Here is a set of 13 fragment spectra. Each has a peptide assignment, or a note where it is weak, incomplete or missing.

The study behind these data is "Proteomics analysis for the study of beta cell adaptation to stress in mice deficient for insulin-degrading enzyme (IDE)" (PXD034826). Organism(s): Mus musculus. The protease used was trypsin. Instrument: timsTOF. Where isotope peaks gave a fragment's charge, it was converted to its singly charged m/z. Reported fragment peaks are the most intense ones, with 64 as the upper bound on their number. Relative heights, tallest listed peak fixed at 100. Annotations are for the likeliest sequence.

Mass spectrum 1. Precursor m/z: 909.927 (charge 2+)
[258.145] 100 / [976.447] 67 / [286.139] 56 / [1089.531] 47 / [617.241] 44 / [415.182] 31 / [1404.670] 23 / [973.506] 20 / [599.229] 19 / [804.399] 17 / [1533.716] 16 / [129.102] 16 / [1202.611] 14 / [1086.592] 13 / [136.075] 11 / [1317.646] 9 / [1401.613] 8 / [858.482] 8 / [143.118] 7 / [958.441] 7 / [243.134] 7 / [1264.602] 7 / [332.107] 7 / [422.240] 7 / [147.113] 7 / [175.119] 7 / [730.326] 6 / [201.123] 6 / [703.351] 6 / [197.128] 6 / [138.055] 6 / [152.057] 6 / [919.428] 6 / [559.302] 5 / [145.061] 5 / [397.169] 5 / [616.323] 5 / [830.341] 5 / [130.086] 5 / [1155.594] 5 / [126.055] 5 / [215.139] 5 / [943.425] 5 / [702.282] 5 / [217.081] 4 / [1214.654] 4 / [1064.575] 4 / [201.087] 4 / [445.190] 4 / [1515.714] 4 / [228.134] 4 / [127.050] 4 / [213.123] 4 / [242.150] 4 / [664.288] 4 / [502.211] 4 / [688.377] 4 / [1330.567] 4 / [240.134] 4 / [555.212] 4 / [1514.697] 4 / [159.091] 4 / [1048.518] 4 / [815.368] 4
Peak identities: 129.102 -> y1-H2O; 130.086 -> y1-NH3; 145.061 -> a1; 147.113 -> y1; 215.139 -> int(LE-CO); 217.081 -> int(ES); 243.134 -> int(LE); 258.145 -> a2; 286.139 -> b2; 332.107 -> int(ESD); 397.169 -> b3-H2O; 415.182 -> b3; 422.240 -> y3; 445.190 -> int(LESD); 502.211 -> b4; 559.302 -> y4; 599.229 -> b5-H2O; 616.323 -> y5; 617.241 -> b5; 703.351 -> y6; 730.326 -> b6; 804.399 -> y7; 919.428 -> y8; 958.441 -> y9-H2O; 976.447 -> y9; 1089.531 -> y10; 1202.611 -> y11; 1317.646 -> y12; 1404.670 -> y13; 1515.714 -> y14-H2O; 1533.716 -> y14
Suggested sequence: (cam)-DLESDIIGDTSGHFQK (confidence 0.65); alternatively D(cam)LESDIIGDTSGHFQK (confidence 0.10); alternatively none of these (confidence 0.25)
The doubt is over which residue is modified.

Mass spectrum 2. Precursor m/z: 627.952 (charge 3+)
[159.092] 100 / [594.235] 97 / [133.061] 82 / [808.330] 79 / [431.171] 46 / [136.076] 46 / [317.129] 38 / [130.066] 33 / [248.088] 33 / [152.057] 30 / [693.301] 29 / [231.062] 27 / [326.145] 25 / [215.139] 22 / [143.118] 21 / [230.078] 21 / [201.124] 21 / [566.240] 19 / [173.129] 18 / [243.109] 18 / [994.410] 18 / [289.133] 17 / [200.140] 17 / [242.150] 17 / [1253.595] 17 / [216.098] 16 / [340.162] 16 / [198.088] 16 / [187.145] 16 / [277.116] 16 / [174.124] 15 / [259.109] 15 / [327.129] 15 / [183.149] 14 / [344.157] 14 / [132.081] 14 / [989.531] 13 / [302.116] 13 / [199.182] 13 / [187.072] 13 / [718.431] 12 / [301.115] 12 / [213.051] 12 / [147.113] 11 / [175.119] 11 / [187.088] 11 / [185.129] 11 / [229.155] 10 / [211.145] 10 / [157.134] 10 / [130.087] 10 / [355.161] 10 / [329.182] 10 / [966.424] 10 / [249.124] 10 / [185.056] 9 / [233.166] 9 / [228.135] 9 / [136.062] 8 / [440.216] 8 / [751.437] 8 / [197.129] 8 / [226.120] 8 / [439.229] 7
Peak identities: 133.061 -> y1; 136.076 -> imm Y; 157.134 -> int(IA-CO); 159.092 -> imm W; 185.129 -> int(IA); 187.072 -> int(AD); 187.145 -> int(TI-CO); 197.129 -> int(TI-H2O); 198.088 -> int(NT-H2O); 215.139 -> int(TI); 216.098 -> int(NT); 230.078 -> y2-H2O; 231.062 -> y2-NH3; 242.150 -> int(IQ); 243.109 -> int(QN); 248.088 -> y2; 289.133 -> a2; 301.115 -> y3-H2O; 302.116 -> int(DW); 317.129 -> b2; 326.145 -> int(QNT-H2O); 329.182 -> int(NTI); 344.157 -> int(QNT); 431.171 -> b3; 566.240 -> a4; 594.235 -> b4; 693.301 -> b5; 808.330 -> b6; 994.410 -> b7
Suggested sequence: (cam)-VC(cam)NYVDWIQNTIADN (confidence 0.90)

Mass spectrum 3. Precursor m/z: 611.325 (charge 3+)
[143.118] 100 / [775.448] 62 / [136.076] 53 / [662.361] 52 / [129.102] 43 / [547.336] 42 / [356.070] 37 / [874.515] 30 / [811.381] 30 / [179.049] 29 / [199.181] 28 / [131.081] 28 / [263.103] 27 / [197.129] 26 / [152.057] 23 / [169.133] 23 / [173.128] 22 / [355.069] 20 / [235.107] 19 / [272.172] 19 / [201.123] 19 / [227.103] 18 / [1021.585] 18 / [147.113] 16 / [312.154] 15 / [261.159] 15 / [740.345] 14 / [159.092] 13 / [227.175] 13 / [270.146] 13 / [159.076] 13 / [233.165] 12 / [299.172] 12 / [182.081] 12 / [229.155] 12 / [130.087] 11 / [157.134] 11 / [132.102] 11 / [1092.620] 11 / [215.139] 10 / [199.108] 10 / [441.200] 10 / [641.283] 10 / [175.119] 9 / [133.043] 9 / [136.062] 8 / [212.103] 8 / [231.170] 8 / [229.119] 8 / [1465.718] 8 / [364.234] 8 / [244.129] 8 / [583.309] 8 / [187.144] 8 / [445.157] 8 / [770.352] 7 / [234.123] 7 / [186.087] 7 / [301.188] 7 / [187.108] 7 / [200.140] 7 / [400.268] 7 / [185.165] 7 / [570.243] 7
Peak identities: 143.118 -> a1; 175.119 -> y1; 272.172 -> y2; 312.154 -> int(PVD); 400.268 -> y3; 441.200 -> int(PVDE); 445.157 -> int(DEEA); 547.336 -> y4; 570.243 -> int(PVDEE); 641.283 -> int(PVDEEA); 662.361 -> y5; 740.345 -> b6; 775.448 -> y6; 811.381 -> b7; 874.515 -> y7; 1021.585 -> y8; 1092.620 -> y9
Suggested sequence: (cam)-LPVDEEAFVIDFKPR (confidence 0.70); alternatively none of these (confidence 0.30)

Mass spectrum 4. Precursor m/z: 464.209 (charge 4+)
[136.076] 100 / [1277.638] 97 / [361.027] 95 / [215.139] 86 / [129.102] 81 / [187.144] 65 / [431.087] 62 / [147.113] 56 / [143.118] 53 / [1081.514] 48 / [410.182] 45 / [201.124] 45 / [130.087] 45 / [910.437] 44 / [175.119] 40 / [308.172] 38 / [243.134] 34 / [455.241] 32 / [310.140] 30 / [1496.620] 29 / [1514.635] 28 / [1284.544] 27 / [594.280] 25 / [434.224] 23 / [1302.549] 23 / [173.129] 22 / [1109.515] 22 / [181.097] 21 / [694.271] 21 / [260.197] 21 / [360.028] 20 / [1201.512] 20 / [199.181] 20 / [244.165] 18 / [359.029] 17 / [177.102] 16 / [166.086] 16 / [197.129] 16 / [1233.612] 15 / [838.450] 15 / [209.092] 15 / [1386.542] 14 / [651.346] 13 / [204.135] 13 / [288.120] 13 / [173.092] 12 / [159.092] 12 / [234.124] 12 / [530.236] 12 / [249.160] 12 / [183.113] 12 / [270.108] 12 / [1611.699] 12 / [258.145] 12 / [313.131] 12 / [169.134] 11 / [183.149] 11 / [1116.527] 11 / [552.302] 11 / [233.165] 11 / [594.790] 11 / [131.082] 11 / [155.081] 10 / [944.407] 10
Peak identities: 129.102 -> y1-H2O; 130.087 -> y1-NH3; 136.076 -> imm Y; 147.113 -> y1; 215.139 -> a2; 243.134 -> b2; 260.197 -> y2; 310.140 -> int(PPD); 552.302 -> y4; 1201.512 -> y9; 1284.544 -> y10-H2O; 1302.549 -> y10; 1496.620 -> y12-H2O; 1514.635 -> y12; 1611.699 -> y13
Suggested sequence: IEPPDTGLYYDEYLK + a calcium ion in place of two protons (+37.947 Da) (site open) (confidence 0.90)

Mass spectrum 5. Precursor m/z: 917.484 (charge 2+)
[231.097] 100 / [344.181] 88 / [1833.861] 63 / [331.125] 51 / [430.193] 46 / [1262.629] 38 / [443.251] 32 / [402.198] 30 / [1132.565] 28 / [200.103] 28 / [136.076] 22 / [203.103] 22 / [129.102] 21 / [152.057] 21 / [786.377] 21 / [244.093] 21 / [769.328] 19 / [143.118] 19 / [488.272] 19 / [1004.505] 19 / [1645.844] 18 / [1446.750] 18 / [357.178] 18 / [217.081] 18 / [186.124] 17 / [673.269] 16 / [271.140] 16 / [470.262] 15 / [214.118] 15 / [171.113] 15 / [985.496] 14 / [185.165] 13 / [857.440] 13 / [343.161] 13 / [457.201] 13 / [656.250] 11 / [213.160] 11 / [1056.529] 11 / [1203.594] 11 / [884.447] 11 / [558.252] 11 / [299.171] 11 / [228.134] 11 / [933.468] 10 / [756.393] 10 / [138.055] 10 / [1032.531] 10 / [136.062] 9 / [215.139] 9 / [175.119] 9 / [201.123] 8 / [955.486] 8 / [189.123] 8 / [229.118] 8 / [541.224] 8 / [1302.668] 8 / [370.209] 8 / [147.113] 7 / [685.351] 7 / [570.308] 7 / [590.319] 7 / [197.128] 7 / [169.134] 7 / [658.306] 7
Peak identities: 171.113 -> y2-H2O; 189.123 -> y2; 203.103 -> a2; 231.097 -> b2; 271.140 -> int(AQA); 299.171 -> int(QAV); 344.181 -> b3; 370.209 -> y4-H2O; 443.251 -> b4; 470.262 -> y9-H2O++; 590.319 -> b5; 1262.629 -> b11; 1446.750 -> b13; 1645.844 -> b15
Suggested sequence: TEIVFTGEKEQLAQAVA (confidence 0.85); alternatively none of these (confidence 0.15)

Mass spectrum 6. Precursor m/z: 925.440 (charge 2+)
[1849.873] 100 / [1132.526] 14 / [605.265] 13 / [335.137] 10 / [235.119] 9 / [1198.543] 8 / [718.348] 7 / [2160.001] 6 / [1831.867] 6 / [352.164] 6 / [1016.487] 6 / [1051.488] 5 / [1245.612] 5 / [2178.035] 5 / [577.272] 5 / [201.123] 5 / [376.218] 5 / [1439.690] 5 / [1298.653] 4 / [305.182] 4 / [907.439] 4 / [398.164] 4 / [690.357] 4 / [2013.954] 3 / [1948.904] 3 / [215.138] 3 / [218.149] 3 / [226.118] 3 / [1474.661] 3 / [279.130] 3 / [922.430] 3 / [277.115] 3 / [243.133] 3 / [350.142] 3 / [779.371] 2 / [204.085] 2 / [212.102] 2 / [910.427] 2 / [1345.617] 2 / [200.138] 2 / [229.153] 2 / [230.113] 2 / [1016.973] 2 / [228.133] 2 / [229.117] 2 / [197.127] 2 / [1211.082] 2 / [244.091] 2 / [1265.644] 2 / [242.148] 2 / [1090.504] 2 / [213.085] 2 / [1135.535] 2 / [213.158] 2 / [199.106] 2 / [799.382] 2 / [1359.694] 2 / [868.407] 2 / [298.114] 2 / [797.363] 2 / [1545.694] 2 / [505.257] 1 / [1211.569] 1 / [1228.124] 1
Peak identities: 200.138 -> y2-H2O; 201.123 -> y2-NH3; 218.149 -> y2; 305.182 -> y3; 376.218 -> y4; 505.257 -> y5; 690.357 -> a6; 718.348 -> b6; 910.427 -> y8-H2O; 922.430 -> b8; 1051.488 -> b9; 1132.526 -> y10; 1198.543 -> b10; 1345.617 -> b11; 1474.661 -> b12; 1545.694 -> b13; 1849.873 -> precursor
Suggested sequence: RLADDFGFEFFEASAK (confidence 0.75); alternatively none of these (confidence 0.25)

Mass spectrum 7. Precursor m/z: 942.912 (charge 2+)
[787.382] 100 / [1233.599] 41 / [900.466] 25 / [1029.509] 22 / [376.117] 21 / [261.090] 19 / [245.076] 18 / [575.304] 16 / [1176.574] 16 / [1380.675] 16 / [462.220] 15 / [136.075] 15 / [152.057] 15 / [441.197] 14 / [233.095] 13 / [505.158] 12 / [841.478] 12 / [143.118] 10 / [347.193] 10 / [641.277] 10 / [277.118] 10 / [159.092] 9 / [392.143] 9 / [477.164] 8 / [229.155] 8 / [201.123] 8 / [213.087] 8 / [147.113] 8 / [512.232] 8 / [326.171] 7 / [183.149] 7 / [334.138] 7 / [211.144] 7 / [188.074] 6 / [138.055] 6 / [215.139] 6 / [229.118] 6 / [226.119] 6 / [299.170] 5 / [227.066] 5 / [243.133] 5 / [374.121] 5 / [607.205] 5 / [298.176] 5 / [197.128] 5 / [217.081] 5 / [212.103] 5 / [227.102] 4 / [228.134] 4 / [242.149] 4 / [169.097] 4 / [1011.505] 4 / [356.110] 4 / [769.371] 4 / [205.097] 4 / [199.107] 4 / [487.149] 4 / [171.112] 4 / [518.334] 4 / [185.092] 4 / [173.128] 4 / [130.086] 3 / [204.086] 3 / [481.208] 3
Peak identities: 130.086 -> y1-NH3; 147.113 -> y1; 183.149 -> int(IP-CO); 185.092 -> int(PD-CO); 201.123 -> int(DI-CO); 205.097 -> int(FG); 211.144 -> int(IP); 213.087 -> int(PD); 215.139 -> int(EI-CO); 217.081 -> int(ED-CO); 227.066 -> int(ED-H2O); 229.118 -> int(DI); 233.095 -> a2; 243.133 -> int(EI); 245.076 -> int(ED); 261.090 -> b2; 277.118 -> int(EF); 326.171 -> int(IPD); 334.138 -> int(EFG); 347.193 -> y3; 356.110 -> int(EDE-H2O); 374.121 -> int(EDE); 376.117 -> b3; 392.143 -> int(DEF); 441.197 -> int(PDID); 462.220 -> y4; 477.164 -> a4; 481.208 -> int(EFGF); 487.149 -> b4-H2O; 505.158 -> b4; 512.232 -> int(PDIDA); 575.304 -> y5; 641.277 -> int(PDIDAE); 769.371 -> y7-H2O; 787.382 -> y7; 900.466 -> y8; 1011.505 -> y9-H2O; 1029.509 -> y9; 1176.574 -> y10; 1233.599 -> y11; 1380.675 -> y12
Suggested sequence: MEDEFGFEIPDIDAEK (confidence 0.99)

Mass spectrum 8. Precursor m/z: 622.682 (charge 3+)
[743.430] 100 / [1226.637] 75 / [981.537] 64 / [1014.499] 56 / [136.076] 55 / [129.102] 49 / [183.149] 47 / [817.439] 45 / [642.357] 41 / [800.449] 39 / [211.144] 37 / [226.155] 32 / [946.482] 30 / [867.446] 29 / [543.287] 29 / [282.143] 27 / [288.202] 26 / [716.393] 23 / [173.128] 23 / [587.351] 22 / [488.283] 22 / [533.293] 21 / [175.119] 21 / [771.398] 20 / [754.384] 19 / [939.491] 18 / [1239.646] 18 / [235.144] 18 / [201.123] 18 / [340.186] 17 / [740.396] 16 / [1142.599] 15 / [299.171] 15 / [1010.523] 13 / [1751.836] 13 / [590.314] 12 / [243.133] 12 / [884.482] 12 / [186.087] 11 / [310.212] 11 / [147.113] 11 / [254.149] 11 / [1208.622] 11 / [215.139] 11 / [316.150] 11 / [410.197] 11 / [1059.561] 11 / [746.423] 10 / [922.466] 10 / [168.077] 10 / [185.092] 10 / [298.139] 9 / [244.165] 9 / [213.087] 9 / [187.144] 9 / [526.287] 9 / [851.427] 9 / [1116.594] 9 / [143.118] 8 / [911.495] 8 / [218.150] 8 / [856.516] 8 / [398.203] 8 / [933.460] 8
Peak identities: 129.102 -> y1-H2O; 147.113 -> y1; 201.123 -> y2-NH3; 218.150 -> y2; 533.293 -> y5; 740.396 -> b6; 743.430 -> y7; 851.427 -> b7-NH3; 856.516 -> y8; 911.495 -> a8; 922.466 -> b8-NH3; 939.491 -> b8; 1010.523 -> b9
Suggested sequence: (cam)-TPDKLQQAALPIVSEAK (confidence 0.35); alternatively none of these (confidence 0.65)

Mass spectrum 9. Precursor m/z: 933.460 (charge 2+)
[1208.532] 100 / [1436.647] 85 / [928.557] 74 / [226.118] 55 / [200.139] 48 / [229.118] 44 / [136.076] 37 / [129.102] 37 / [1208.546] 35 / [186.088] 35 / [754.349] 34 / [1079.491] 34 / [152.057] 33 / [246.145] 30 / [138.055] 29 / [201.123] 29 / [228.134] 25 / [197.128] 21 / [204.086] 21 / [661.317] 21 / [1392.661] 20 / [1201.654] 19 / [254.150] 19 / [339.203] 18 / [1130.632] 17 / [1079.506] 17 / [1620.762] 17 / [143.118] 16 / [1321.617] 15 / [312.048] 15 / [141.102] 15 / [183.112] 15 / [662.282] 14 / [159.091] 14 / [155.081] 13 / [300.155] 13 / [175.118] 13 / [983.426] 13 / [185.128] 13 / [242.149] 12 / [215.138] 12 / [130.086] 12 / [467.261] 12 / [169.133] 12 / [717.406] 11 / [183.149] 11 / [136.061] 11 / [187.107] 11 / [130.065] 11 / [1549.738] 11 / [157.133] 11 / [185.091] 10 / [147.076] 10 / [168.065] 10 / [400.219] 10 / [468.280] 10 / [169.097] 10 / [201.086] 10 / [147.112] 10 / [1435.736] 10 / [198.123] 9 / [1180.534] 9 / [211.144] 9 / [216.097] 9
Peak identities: 201.123 -> a2; 228.134 -> y2-H2O; 229.118 -> b2; 246.145 -> y2; 300.155 -> y3-NH3; 1436.647 -> b12; 1549.738 -> b13; 1620.762 -> b14
Suggested sequence: LDPQLQLHC(cam)SDEIANL (confidence 0.45); alternatively none of these (confidence 0.55)

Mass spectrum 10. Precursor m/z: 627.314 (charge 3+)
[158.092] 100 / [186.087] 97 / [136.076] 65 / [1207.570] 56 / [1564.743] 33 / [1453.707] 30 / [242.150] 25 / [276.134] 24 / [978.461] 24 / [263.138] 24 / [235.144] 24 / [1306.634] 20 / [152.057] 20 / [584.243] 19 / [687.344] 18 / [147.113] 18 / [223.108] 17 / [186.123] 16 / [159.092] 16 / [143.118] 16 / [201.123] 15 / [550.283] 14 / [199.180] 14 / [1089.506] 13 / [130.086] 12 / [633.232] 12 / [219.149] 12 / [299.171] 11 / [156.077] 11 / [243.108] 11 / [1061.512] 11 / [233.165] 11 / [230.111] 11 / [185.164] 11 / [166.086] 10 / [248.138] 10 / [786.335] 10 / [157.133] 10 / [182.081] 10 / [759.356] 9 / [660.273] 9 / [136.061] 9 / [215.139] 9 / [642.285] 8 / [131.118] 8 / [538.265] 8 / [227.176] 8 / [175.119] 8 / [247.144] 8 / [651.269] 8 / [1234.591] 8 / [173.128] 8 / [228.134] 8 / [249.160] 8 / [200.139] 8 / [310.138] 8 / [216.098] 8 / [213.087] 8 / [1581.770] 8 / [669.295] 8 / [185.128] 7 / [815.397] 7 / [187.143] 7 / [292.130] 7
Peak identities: 130.086 -> y1-NH3; 136.076 -> imm Y; 147.113 -> y1; 157.133 -> int(AI-CO); 158.092 -> a2; 173.128 -> int(VT-CO); 185.128 -> int(AI); 186.087 -> b2; 201.123 -> int(VT); 219.149 -> int(FV-CO); 230.111 -> int(TQ); 242.150 -> int(IQ); 247.144 -> int(FV); 248.138 -> int(QF-CO); 276.134 -> int(QF); 292.130 -> int(QY); 299.171 -> b3; 550.283 -> y5; 687.344 -> y6; 815.397 -> y7; 978.461 -> y8; 1089.506 -> y9-NH3; 1207.570 -> y10; 1306.634 -> y11; 1453.707 -> y12; 1564.743 -> y13-NH3; 1581.770 -> y13
Suggested sequence: (cam)-GAIQFVTQYQHSSTQK (confidence 0.70); alternatively none of these (confidence 0.30)

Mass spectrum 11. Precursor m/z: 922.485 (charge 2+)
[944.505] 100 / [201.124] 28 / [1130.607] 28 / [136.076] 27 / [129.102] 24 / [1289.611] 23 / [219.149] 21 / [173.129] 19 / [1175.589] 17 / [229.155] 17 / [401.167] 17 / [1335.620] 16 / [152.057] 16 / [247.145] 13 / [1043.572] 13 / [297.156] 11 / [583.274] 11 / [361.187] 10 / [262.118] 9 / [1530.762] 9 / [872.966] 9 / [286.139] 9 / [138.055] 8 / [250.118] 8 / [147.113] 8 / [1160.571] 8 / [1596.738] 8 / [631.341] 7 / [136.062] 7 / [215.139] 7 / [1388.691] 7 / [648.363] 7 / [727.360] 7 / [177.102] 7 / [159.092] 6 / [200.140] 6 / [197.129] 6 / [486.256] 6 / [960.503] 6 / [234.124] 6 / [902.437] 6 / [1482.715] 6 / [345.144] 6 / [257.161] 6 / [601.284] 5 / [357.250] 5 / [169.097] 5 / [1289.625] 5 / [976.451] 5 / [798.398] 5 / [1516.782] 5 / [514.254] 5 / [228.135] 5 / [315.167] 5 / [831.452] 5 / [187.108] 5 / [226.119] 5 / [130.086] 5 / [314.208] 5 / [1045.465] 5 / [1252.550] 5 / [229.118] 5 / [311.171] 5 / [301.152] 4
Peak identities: 129.102 -> y1-H2O; 130.086 -> y1-NH3; 147.113 -> y1; 173.129 -> a2; 200.140 -> y2-H2O; 201.124 -> b2; 286.139 -> int(LGD); 297.156 -> int(PAQ); 314.208 -> b3; 401.167 -> int(LGDD); 486.256 -> b5; 583.274 -> b6-H2O; 601.284 -> b6; 648.363 -> y6; 944.505 -> y9; 1043.572 -> y10; 1130.607 -> y11; 1530.762 -> y15
Suggested sequence: SLLGDDLSVPAQSTLEAK (confidence 0.99)

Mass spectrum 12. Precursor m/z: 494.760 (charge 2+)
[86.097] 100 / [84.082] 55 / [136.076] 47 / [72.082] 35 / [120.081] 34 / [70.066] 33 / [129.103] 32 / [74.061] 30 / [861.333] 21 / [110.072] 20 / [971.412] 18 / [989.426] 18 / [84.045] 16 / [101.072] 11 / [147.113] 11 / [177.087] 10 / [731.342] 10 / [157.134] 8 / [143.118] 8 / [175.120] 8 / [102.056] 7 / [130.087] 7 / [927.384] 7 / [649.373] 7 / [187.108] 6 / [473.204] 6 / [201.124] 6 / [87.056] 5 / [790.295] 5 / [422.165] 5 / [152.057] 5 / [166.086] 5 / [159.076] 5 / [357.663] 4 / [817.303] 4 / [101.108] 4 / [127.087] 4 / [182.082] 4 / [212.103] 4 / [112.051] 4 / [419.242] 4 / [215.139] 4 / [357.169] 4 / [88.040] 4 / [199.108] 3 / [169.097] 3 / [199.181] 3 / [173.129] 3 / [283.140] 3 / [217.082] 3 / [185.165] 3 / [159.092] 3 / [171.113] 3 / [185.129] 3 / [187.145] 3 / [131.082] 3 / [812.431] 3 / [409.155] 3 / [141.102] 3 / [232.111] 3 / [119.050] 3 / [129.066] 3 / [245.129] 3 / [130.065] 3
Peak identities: no assignments
Suggested sequence: no peptide assigned

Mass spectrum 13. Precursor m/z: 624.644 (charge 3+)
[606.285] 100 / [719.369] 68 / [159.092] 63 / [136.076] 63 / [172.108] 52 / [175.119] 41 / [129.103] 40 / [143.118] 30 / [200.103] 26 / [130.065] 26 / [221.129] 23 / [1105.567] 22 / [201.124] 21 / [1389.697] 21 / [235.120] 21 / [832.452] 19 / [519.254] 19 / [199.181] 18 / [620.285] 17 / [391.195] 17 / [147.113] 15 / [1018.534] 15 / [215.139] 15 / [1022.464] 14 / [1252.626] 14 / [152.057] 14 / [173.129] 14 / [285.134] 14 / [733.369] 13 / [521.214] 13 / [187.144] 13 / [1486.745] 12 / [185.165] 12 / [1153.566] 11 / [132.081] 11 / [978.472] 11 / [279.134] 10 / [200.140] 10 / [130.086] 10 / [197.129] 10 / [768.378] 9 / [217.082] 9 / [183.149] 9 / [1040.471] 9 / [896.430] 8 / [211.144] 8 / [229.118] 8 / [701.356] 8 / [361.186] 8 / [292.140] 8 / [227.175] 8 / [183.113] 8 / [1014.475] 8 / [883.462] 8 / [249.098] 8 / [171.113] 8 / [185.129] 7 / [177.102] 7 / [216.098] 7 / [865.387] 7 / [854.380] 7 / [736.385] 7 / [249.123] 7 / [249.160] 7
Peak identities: 159.092 -> imm W; 172.108 -> a2; 173.129 -> int(LS-CO); 175.119 -> y1; 183.113 -> int(LS-H2O); 199.181 -> int(LL-CO); 200.103 -> b2; 201.124 -> int(LS); 216.098 -> int(SQ); 217.082 -> int(SE); 227.175 -> int(LL); 235.120 -> int(PH); 285.134 -> int(HF); 391.195 -> y3; 519.254 -> y4; 606.285 -> y5; 701.356 -> y6-H2O; 719.369 -> y6; 832.452 -> y7; 1018.534 -> y8; 1022.464 -> b8-H2O; 1040.471 -> b8; 1105.567 -> y9; 1153.566 -> b9; 1252.626 -> y10; 1389.697 -> y11; 1486.745 -> y12
Suggested sequence: (cam)-AAWPHFSWLLSQSER (confidence 0.70); alternatively none of these (confidence 0.30)